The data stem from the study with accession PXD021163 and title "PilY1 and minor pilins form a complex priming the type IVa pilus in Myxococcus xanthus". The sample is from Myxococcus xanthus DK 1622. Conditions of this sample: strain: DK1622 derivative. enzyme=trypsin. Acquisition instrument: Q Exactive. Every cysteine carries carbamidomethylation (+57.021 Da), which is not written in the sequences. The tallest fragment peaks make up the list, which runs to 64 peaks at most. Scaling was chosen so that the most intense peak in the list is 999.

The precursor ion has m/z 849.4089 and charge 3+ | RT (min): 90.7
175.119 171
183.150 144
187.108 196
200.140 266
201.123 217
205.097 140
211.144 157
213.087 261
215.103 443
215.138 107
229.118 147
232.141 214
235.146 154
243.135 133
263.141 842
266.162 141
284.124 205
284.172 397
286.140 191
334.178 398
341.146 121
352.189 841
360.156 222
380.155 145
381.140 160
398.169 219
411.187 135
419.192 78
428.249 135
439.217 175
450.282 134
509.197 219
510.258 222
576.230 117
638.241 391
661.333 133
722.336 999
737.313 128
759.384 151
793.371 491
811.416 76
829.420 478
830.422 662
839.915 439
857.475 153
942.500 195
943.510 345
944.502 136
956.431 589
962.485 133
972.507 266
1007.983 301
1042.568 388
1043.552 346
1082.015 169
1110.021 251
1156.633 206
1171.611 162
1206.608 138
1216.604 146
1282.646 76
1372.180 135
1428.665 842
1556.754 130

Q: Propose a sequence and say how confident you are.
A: VDLGFGSGWAKPDFIYAPDAYEK
Certainty: 0.90

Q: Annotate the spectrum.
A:
  722.336 y6
  1428.665 y12
  956.431 y8
  793.371 y7
  215.103 b2
  1007.983 y18 2+
  1110.021 y20 2+
  510.258 y4
  360.156 int PDF
  284.124 int APD
  187.108 a2
  286.140 int DLG
  439.217 y3
  1216.604 y10
  1556.754 y13
  576.230 int PDAYE